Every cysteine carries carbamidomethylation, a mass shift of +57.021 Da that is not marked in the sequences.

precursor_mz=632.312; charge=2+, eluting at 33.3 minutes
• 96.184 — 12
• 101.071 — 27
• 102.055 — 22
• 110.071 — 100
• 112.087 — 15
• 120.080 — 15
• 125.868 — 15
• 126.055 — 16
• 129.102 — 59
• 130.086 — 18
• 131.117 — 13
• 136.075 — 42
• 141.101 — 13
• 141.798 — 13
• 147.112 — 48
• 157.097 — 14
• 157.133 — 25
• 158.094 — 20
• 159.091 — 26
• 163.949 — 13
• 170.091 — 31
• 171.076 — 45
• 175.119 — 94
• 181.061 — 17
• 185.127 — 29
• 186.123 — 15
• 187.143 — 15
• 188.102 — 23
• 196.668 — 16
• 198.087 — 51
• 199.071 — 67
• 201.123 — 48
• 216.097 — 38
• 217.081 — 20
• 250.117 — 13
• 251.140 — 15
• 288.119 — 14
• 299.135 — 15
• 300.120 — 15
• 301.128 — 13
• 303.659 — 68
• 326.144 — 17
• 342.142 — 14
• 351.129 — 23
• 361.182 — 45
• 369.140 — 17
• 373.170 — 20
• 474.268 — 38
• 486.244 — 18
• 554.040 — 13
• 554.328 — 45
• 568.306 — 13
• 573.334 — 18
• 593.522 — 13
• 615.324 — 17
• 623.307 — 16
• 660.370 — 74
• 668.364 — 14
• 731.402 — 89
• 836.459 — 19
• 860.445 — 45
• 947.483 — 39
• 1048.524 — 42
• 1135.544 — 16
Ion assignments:
175.12,y1
731.40,y7
660.37,y6
199.07,b2-17
198.09,b2-18
361.18,y3
860.45,y8
1048.52,y10
947.48,y9
216.10,b2
474.27,y4
101.07,a1
188.10,a2
102.06,imm(E)
217.08,SE internal
158.09,y1-17
573.33,y5
623.31,precursor-18^2
300.12,b3-17
112.09,imm(R-17)
299.14,b3-18
288.12,SEA internal
Possible peptides:
  QSTSEASVLGER (0.99)
Chemical formula: C50H86N16O22 | Calculated monoisotopic mass: 1262.6103 Da | Intensity explained: 45% | Cleavages seen: 9 of 11 | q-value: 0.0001 | Protein match: Zinc finger protein 485 (ZNF485, Q8NCK3) | Position in protein: 97-108 | Protein's organism: Homo sapiens

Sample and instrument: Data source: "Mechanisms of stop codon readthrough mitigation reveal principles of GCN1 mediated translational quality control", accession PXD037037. Organisms in this study: Caenorhabditis elegans and Homo sapiens. Proteolysis was carried out with trypsin. For these measurements the instrument was Q Exactive HF and fragmentation was done by HCD.